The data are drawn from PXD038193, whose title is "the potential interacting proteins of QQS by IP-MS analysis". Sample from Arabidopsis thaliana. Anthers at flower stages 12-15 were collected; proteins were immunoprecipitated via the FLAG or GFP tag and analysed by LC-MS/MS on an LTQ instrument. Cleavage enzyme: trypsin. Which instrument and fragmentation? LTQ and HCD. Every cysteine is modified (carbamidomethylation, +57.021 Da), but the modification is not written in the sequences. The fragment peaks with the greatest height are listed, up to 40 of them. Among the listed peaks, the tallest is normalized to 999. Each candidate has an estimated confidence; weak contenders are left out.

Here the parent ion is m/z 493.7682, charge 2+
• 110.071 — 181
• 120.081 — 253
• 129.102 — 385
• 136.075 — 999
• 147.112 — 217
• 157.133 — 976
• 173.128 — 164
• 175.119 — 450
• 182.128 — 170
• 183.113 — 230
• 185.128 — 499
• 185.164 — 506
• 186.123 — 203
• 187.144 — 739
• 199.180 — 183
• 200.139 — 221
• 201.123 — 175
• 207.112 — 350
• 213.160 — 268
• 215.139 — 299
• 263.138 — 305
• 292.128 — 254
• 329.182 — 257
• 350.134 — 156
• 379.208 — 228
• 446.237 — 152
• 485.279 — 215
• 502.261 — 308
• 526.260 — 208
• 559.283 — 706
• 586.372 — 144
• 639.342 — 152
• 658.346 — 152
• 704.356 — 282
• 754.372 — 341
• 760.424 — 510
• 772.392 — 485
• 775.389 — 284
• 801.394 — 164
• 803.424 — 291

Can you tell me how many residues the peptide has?
Residue count: 9.

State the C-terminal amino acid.
Arginine, i.e. R.

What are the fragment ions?
y_1+ +R = 175.12; y_5+ = 559.28; y_6+ +V = 658.35; y_7+ +N = 772.39; b_2+ +TL = 215.14; b_3+ +N = 329.18; a_2+ = 187.14

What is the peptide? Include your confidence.
TLNVPEASR (confidence 0.98)

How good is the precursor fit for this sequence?
From the calculated m/z, 493.7669, an error of +2.6 ppm follows.